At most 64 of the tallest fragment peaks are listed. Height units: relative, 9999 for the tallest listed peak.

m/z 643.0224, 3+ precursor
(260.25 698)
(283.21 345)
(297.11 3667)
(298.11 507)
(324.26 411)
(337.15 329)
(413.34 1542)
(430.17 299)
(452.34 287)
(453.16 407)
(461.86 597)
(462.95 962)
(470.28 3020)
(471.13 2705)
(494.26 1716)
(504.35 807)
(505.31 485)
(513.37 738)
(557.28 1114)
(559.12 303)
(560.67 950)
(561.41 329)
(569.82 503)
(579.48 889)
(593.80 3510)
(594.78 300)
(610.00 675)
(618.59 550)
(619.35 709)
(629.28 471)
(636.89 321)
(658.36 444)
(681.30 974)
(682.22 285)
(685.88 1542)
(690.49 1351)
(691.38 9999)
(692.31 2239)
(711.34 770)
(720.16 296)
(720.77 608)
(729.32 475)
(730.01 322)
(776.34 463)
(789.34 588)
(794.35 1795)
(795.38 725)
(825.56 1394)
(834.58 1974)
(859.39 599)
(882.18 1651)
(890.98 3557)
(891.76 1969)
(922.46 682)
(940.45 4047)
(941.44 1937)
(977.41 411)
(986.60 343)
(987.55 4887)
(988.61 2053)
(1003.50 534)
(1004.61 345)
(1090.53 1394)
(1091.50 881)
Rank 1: (tmt)-FQSVPAQPGQTSPLLQ - almost certain
Modifications: a TMT 6/10/11-plex tag on the N-terminus
Formula: C84[13C]4H140N21[15N]O26
Theoretical neutral mass: 1926.0414 Da
Mass error: +2.1 ppm
Backbone bonds with an ion: 8 of 15
Source protein: Clathrin heavy chain 1 (CLTC, Q00610)
Protein's organism: Homo sapiens
Precursor neutral mass: 1926.045 Da
Specificity: one end was not made by the enzyme
Order not fixed by the main ion series: F1-V4, P5-A6, P8-Q10, P13-L14
Ions assigned: y2 = 260.25; y4-H2O = 452.34; y4 = 470.28; b7(2+) = 494.26; y5 = 557.28; y6 = 658.36; b11(2+) = 685.88; b4 = 691.38; b4 iso1 = 692.31; b14-H2O(2+) = 825.56; b14(2+) = 834.58; b6 = 859.39; b15-H2O(2+) = 882.18; b15(2+) = 890.98; y9-H2O = 922.46; y9 = 940.45; y9 iso1 = 941.44; b7 = 987.55; b7 iso1 = 988.61

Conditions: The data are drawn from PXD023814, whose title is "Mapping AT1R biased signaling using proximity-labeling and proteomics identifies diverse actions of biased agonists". The sample under study is from Homo sapiens. Recorded for this sample: material: cells (streptavidin-enriched proximity-labeled proteins); genotype: doxycycline-inducible AT1R-APEX overexpression; extract: biotin-streptavidin enrichment; method: TMT multiplexed labeling, Orbitrap. Enzyme: trypsin. Peptides were fragmented with CID. Fragment m/z values are accurate only to about 0.5.